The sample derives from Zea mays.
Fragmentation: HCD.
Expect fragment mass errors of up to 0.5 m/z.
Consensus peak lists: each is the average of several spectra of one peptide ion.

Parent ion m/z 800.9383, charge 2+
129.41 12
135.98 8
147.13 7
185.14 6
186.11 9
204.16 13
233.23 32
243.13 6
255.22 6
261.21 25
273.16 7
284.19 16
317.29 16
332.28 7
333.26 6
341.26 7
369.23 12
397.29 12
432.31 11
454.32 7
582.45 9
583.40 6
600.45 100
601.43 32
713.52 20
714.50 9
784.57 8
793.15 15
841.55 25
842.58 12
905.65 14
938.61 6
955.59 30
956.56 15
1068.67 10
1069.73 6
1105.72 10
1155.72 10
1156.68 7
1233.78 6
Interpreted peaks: y1 147.13, y2-H2O 186.11, y2 204.16, a2 233.23, b2-H2O 243.13, b2 261.21, y3 317.29, b3 332.28, y4 432.31, y6-H2O 582.45, y6 600.45, y6+i 601.43, y7 713.52, y7+i 714.50, y8 784.57, y9 841.55, y9+i 842.58, y10-NH3 938.61, y10 955.59, y10+i 956.56, y11 1068.67, y11+i 1069.73, y12 1155.72, y12+i 1156.68
Putative peptide: LFANSLNGALPADLGK, probability 99%
Mods: none; Calculated mass: 1599.8621 Da; Bond coverage: 13 of 15